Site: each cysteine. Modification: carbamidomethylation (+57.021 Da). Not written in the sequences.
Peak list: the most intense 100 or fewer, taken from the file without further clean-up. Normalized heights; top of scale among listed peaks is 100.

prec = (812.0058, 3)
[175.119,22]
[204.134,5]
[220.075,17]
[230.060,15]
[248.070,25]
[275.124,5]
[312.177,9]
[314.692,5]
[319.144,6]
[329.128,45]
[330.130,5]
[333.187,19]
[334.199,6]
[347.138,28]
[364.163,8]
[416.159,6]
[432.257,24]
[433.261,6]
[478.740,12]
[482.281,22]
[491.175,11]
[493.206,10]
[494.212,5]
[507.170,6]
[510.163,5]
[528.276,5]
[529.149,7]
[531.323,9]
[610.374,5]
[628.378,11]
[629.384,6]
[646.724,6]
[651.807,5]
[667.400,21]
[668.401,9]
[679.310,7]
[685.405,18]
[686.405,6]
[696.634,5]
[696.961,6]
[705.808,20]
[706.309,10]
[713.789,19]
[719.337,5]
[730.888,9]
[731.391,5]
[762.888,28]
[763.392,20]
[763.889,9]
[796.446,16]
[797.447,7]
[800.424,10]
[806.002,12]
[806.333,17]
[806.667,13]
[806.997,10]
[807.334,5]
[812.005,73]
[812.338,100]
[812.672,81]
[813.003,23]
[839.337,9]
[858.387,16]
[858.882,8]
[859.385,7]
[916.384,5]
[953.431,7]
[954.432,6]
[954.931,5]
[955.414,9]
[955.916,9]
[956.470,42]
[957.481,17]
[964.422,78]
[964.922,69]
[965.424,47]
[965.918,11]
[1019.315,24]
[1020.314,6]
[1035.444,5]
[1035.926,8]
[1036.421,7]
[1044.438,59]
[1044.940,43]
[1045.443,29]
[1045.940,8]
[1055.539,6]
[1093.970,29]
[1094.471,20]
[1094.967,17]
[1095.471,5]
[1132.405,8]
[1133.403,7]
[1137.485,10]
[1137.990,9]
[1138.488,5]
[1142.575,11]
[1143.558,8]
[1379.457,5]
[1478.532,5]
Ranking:
1. CSVCPDYDLCSVCEGKGLHR and a sodium ion in place of a proton (+21.982 Da), position not fixed by the fragments - 90%
Protein match: Sequestosome-1 (SQSTM1, Q13501); Species: Homo sapiens; Measured neutral mass: 2432.996 Da
Assigned peaks: 175.12 y1, 220.08 a2, 230.06 b2-H2O, 248.07 b2, 312.18 y2, 319.14 a3, 329.13 b3-H2O, 330.13 b3-H2O 13C, 334.20 y6++, 347.14 b3, 478.74 y8++, 482.28 y4, 507.17 b4, 528.28 y9++, 610.37 y5, 651.81 y11++, 667.40 y6, 668.40 y6 13C, 796.45 y7, 797.45 y7 13C, 806.00 precursor-H2O+++, 806.33 precursor-H2O+++ 13C, 806.67 precursor-H2O+++ 13C2, 807.00 precursor-H2O+++ 13C3, 812.01 precursor+++, 812.34 precursor+++ 13C, 812.67 precursor+++ 13C2, 813.00 precursor+++ 13C3, 858.39 y14++, 858.88 y14++ 13C, 859.39 y14++ 13C2, 955.41 y16-H2O++, 955.92 y16-H2O++ 13C, 956.47 y8, 957.48 y8 13C, 964.42 y16++, 964.92 y16++ 13C, 965.42 y16++ 13C2, 965.92 y16++ 13C3, 1019.32 b8, 1020.31 b8 13C, 1035.44 y17-H2O++, 1035.93 y17-NH3++, 1036.42 y17-NH3++ 13C, 1044.44 y17++, 1044.94 y17++ 13C, 1045.44 y17++ 13C2, 1045.94 y17++ 13C3, 1055.54 y9, 1093.97 y18++, 1094.47 y18++ 13C, 1094.97 y18++ 13C2, 1095.47 y18++ 13C3, 1132.41 b9, 1133.40 b9 13C, 1137.49 y19++, 1137.99 y19++ 13C, 1138.49 y19++ 13C2, 1142.58 y10, 1379.46 b11, 1478.53 b12

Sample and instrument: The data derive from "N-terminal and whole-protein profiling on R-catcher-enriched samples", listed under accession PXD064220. The sample was prepared from Homo sapiens. Sample details: material: cell line lysate, R-catcher-enriched proteins; treatment: R-catcher pull-down (N-terminal arginylation binder); extract: whole-protein tryptic digest, high-pH RPLC fractionated; fraction: high-pH fraction 10. The proteins underwent trypsin digestion. How were the spectra acquired? On Q Exactive, using HCD.